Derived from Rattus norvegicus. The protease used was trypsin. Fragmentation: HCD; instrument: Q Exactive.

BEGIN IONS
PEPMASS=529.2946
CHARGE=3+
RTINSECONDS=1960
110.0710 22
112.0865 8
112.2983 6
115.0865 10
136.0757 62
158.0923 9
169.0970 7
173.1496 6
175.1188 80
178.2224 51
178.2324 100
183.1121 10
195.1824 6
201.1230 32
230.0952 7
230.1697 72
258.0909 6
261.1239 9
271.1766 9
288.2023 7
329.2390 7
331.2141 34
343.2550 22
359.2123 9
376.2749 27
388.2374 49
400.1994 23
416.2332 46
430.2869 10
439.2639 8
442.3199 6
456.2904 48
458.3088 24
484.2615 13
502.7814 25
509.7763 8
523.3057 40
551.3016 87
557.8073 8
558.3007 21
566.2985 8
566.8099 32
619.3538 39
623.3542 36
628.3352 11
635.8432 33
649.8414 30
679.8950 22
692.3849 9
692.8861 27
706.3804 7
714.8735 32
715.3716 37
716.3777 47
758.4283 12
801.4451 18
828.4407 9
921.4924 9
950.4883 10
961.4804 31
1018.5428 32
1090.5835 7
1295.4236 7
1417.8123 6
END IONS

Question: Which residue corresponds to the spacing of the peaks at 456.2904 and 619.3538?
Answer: It works out to 163.0634, which fits tyrosine (Y) (residue mass 163.0633).

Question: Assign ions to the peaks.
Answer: imm. R-NH3 = 112.0865 | imm. Y = 136.0757 | y1-NH3+ = 158.0923 | y1+ = 175.1188 | intact tag = 230.1697 | y2-NH3+ = 271.1766 | y2+ = 288.2023 | b1+ = 331.2141 | b2+ = 388.2374 | y4-NH3+ = 439.2639 | y4+ = 456.2904 | b6++ = 484.2615 | y8-NH3++ = 509.7763 | a3+ = 523.3057 | b3+ = 551.3016 | y5+ = 619.3538 | y10++ = 628.3352 | b9++ = 649.8414 | b10++ = 706.3804 | y6-NH3+ = 758.4283 | y7-NH3+ = 921.4924 | b6-NH3+ = 950.4883 | y8-NH3+ = 1018.5428

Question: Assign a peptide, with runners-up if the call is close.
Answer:
1) [TMT6plex]-TGYPYRYPALR 99%